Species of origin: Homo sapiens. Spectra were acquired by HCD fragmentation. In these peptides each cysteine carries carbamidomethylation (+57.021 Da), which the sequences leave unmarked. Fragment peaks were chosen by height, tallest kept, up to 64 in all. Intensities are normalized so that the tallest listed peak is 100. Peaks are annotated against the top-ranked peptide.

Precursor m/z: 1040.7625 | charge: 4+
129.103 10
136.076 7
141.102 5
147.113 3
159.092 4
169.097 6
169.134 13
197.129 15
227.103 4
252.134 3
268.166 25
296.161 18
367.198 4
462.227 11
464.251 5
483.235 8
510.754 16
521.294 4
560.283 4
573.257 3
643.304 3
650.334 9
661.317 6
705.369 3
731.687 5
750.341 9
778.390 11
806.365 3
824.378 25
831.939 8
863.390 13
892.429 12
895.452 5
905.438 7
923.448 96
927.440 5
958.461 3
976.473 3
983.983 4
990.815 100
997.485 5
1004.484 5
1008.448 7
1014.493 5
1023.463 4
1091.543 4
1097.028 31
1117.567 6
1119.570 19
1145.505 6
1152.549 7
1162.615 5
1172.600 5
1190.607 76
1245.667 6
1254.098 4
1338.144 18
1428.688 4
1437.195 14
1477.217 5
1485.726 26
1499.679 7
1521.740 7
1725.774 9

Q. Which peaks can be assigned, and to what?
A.
  147.113 y1 +K
  521.294 y5
  650.334 y6 +E
  1008.448 y9 +DQD
  1145.505 y10 +H
  573.257 y10^2
  1499.679 y13 +PAW
  750.341 y13^2
  1725.774 y15 +PE
  863.390 y15^2
  927.440 y16^2 +K
  983.983 y17^2 +I
  1097.028 y19^2 +PE
  731.687 y19^3
  1254.098 y21^2 +WQ
  1338.144 y23^2 +PA
  892.429 y23^3
  1437.195 y25^2 +PT
  958.461 y25^3
  1485.726 y26^2 +P
  990.815 y26^3
  1014.493 y27^3 +A
  661.317 b7
  824.378 b8 +Y
  923.448 b9 +V
  462.227 b9^2
  510.754 b10^2 +P
  1119.570 b11 +V
  560.283 b11^2
  1190.607 b12 +A
  129.103 y1-H2O
  1152.549 y20-NH3^2
  1428.688 y25-NH3^2
  1477.217 y26-NH3^2
  169.097 b2-NH3
  643.304 b7-H2O
  806.365 b8-H2O
  905.438 b9-H2O
  1172.600 b12-H2O
  895.452 a9
  1162.615 a12
  169.134 VP-CO internal
  197.129 VP internal
  227.103 PE internal
  268.166 PVA internal
  296.161 PPT internal
  367.198 APPT internal
  464.251 PPTPA internal
  483.235 PAWQ internal
  136.076 immonium Y
  159.092 immonium W

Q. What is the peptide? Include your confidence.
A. KGSESATYVPVAPPTPAWQPEIKPEPAWHDQDETSSVK, near certain

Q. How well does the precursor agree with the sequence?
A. That is an error of +0.8 ppm, since the calculated m/z is 1040.7616.